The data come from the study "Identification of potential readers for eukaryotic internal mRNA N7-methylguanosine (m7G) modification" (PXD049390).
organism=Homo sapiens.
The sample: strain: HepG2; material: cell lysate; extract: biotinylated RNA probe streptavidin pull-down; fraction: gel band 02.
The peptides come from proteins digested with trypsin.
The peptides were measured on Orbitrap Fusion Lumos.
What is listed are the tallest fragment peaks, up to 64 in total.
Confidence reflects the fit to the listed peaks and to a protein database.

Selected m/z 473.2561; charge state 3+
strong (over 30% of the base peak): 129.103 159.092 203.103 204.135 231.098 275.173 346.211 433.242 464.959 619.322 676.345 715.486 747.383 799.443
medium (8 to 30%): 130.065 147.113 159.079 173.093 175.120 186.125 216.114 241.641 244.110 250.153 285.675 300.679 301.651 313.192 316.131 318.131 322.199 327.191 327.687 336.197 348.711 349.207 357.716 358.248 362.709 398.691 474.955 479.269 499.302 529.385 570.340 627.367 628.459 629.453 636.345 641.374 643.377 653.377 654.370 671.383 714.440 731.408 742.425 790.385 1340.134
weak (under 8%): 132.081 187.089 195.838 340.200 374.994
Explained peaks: 147.113 = y1 +K | 204.135 = y2 +G | 275.173 = y3 +A | 346.211 = y4 +A | 433.242 = y5 +S | 619.322 = y6 +W | 676.345 = y7 +G | 747.383 = y8 +A | 499.302 = b4 | 250.153 = b4 2+ | 570.340 = b5 +A | 285.675 = b5 2+ | 671.383 = b6 +T | 336.197 = b6 2+ | 742.425 = b7 +A | 799.443 = b8 +G | 129.103 = y1-H2O | 186.125 = y2-H2O | 301.651 = y6-NH3 2+ | 241.641 = b4-NH3 2+ | 653.377 = b6-H2O | 327.191 = b6-H2O 2+ | 327.687 = b6-NH3 2+ | 362.709 = b7-H2O 2+ | 159.079 = internal SA | 173.093 = internal AT | 216.114 = internal GW-CO | 244.110 = internal GW | 159.092 = W immonium
Proposed sequence: KRVDATAGWSAAGK
P(correct): 99%
Lower-ranked matches: n/a
Molecular formula: C61H100N20O19
Monoisotopic mass: 1416.7474 Da
Mass error: -0.6 ppm
Explained intensity: 60%
Cleavages seen: 10 of 13
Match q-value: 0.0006
Protein: Cleavage and polyadenylation specificity factor subunit 1 (CPSF1, Q10570)
Observed mass: 1416.746 Da
Order not fixed by the main ion series: K1-D4